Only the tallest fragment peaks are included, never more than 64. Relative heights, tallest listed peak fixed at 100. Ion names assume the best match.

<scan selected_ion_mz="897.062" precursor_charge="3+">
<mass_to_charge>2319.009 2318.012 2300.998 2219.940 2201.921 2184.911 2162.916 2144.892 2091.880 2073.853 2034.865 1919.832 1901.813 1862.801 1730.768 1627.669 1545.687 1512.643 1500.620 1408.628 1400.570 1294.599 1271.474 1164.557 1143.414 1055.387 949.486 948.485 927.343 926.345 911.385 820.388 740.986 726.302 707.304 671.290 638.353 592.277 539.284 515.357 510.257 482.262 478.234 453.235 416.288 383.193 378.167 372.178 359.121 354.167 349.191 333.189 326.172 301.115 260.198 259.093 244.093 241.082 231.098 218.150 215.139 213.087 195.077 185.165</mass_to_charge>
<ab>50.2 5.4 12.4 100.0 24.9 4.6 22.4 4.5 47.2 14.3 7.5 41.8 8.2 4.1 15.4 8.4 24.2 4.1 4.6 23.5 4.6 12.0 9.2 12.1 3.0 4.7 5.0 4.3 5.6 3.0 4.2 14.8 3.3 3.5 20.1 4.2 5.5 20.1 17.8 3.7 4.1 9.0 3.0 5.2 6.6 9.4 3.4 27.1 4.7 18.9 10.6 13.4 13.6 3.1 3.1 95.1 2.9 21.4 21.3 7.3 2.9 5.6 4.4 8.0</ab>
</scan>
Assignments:
- y2 +AK, 218.150
- y3 +M, 349.191
- y4 +E, 478.234
- y5 +N, 592.277
- y6 +D, 707.304
- y7 +I, 820.388
- y8 +K, 948.485
- y10 +SE, 1164.557
- y12 +DE, 1408.628
- y13 +H, 1545.687
- y15 +GQ, 1730.768
- y22, 2318.012
- b2 +EE, 259.093
- b3 +I, 372.178
- y17-NH3, 1901.813
- y19-NH3, 2073.853
- y20-NH3, 2144.892
- y21-NH3, 2201.921
- y22-NH3, 2300.998
- b2-H2O, 241.082
- b3-H2O, 354.167
- b4-H2O, 453.235
- b5-H2O, 510.257
- a2, 231.098
- internal NE, 244.093
- internal GAGD, 301.115
- internal DNE, 359.121
- y8 isotope, 949.486
Top hit: EEIVGAGDGMGQHDESEKIDNEMAK
Estimated probability: 0.99
Modified residues: none; Monoisotopic mass: 2688.1643 Da; Share of listed intensity explained: 49%; Backbone bonds with an ion: 13 of 24; Observed mass: 2688.164 Da; Stretches of unproven order: V4-M10, G11-Q12, D14-E15, S16-E17, A24-K25

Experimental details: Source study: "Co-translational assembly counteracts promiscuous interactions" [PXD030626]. Sampled organism(s): Saccharomyces cerevisiae. The study asks whether structural motifs in yeast nucleoporins drive co-translational assembly of nuclear pore subcomplexes. Quantitative mass spectrometry of StrepII-tagged Nsp1 pull-downs compared complex composition between Nup57 wild-type and Nup57 mutant strains (alpha-beta domain deletion and CCS1 chimeras with Nup82). The sample: material: affinity pull-down eluate. Cleavage enzyme: trypsin. Instrument used: Orbitrap Fusion Lumos. The software merged each recognised isotope cluster into one peak at charge 1.